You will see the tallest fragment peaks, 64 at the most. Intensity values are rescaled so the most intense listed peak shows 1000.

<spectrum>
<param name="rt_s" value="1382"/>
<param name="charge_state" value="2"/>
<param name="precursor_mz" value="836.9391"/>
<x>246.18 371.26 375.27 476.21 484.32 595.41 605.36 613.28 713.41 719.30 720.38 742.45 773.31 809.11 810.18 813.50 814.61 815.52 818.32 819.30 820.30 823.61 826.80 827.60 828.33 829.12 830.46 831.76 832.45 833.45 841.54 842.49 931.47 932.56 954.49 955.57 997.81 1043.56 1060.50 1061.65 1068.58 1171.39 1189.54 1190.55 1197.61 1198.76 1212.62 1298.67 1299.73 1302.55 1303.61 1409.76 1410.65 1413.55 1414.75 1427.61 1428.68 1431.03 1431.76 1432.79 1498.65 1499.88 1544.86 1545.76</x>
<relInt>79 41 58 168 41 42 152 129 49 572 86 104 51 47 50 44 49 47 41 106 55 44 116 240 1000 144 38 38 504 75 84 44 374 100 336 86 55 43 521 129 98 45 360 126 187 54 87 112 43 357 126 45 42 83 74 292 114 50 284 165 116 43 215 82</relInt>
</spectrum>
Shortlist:
1. KIELEEVLNETEAR (0.99)
Calculated monoisotopic mass: 1671.8679 Da
Mass error: -2.6 ppm
Backbone bonds with an ion: 13 of 13
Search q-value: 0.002
From protein: Non-muscle myosin II heavy chain (Q8SWQ7)
Residues: 918-931
Neutral mass: 1671.864 Da
Stretches of unproven order: none
Peak assignments:
828.33 → parent-H2O 2+
719.30 → y6
1060.50 → y9
832.45 → y7
931.47 → y8
1189.54 → y10
1302.55 → y11
954.49 → b8
1427.61 → b12
1431.76 → y12
1544.86 → y13
1197.61 → b10
476.21 → y4
1432.79 → y12 isotope
605.36 → y5
613.28 → b5
1061.65 → y9 isotope
1190.55 → y10 isotope
1303.61 → y11 isotope
1498.65 → b13
1428.68 → b12 isotope
1298.67 → b11
742.45 → b6
932.56 → y8 isotope
1068.58 → b9
720.38 → y6 isotope
955.57 → b8 isotope
841.54 → b7
1545.76 → y13 isotope
246.18 → y2
833.45 → y7 isotope
375.27 → y3
1198.76 → b10 isotope
1409.76 → b12-H2O
813.50 → a7
842.49 → b7 isotope
1299.73 → b11 isotope
1043.56 → y9-NH3
484.32 → b4
371.26 → b3

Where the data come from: Sample from Doryteuthis pealeii. Chromatophore cells lysed in sample buffer and separated by SDS-PAGE; lanes cut into bands, reduced, alkylated and digested in gel with trypsin. Nano-LC on a PepMap C18 column, LTQ Orbitrap XL, data-dependent CID MS/MS in the ion trap. Conditions of this sample: extract: SDS-PAGE in-gel tryptic digest. Proteins were subjected to digestion with trypsin. Fragmentation was done with CID. Fragment tolerance: 0.5 m/z.